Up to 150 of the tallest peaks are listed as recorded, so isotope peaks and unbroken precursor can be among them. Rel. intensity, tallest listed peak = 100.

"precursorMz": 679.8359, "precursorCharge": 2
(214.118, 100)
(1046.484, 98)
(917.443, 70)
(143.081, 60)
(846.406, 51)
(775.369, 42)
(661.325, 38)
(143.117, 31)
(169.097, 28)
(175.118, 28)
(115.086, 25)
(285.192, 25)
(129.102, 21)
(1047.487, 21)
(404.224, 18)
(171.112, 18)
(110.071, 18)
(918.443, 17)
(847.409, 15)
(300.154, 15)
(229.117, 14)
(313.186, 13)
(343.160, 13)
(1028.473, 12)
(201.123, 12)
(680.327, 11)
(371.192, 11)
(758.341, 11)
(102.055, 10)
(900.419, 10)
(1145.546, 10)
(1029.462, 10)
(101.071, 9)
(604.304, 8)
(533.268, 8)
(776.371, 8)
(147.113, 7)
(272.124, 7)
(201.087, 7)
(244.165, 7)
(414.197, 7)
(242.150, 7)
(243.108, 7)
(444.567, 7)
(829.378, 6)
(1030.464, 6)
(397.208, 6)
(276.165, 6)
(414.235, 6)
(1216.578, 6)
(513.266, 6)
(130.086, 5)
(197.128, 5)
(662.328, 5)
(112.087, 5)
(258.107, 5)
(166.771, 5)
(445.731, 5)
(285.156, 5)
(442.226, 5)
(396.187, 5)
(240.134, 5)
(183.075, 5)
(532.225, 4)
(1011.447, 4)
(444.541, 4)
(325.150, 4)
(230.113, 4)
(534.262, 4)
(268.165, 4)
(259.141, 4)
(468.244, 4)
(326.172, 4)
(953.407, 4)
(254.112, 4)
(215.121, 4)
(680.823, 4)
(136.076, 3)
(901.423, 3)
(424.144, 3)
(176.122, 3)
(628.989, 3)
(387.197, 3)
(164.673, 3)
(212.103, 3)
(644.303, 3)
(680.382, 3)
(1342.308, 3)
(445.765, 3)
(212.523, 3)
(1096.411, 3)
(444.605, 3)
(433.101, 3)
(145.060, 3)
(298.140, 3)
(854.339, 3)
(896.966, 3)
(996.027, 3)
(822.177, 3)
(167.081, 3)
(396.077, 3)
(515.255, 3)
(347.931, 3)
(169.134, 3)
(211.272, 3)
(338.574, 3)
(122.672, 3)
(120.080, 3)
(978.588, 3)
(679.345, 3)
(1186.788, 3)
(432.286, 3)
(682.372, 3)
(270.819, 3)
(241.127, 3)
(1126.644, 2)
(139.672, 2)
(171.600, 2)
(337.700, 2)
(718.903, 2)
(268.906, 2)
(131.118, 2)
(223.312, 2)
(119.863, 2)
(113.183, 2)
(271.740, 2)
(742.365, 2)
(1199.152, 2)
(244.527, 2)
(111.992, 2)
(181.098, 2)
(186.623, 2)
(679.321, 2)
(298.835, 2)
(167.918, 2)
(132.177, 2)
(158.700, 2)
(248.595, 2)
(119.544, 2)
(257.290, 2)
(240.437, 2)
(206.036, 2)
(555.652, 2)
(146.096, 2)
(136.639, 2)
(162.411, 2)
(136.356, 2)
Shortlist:
1) AAAVEAANGAEQTR, probability 99%
Chemical formula: C54H91N19O22 | Mass error: -1.0 ppm | Bonds covered: 12 of 13 | Source protein: Smoothelin (SMTN, P53814) | Location: 554-567 | Precursor neutral mass: 1357.657 Da
Peak identities: y1 (175.118) | y2 (276.165) | y3 (404.224) | y4 (533.268) | y5 (604.304) | y6 (661.325) | y7 (775.369) | y8 (846.406) | y9 (917.443) | y10 (1046.484) | y11 (1145.546) | y12 (1216.578) | b2 (143.081) | b3 (214.118) | b4 (313.186) | b5 (442.226) | b6 (513.266) | y2-17 (259.141) | y3-17 (387.197) | y4-18 (515.255) | y6-17 (644.303) | y7-17 (758.341) | y8-17 (829.378) | y9-17 (900.419) | y10-18 (1028.473) | y10-17 (1029.462) | a2 (115.086) | a4 (285.192) | a5 (414.235) | internal-AV-28 (143.117) | internal-AV (171.112) | internal-EA-18 (183.075) | internal-EA (201.087) | internal-VE-28 (201.123) | internal-QT-18 (212.103) | internal-VE (229.117) | internal-QT (230.113) | internal-AAV (242.150) | internal-ANG (243.108) | internal-EAA-18 (254.112) | internal-EQ (258.107) | internal-EAA (272.124) | internal-AVE (300.154) | internal-AAVE (371.192) | imm(Q) (101.071) | imm(E) (102.055) | imm(R-17) (112.087) | y1 M+1 (176.122) | b3 M+1 (215.121) | y6 M+1 (662.328) | y7 M+1 (776.371) | y8 M+1 (847.409) | y9-17 M+1 (901.423) | y9 M+1 (918.443) | y10-17 M+1 (1030.464) | y10 M+1 (1047.487)

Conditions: The sample analysed here came from Homo sapiens. Sample details: clinical group: histologically normal; time: adult; material: esophagus; extract: SDS-PAGE gel protein fractionation; method: gel fractionation, LTQ Orbitrap Velos; fraction: 04. The peptide ions were fragmented by HCD.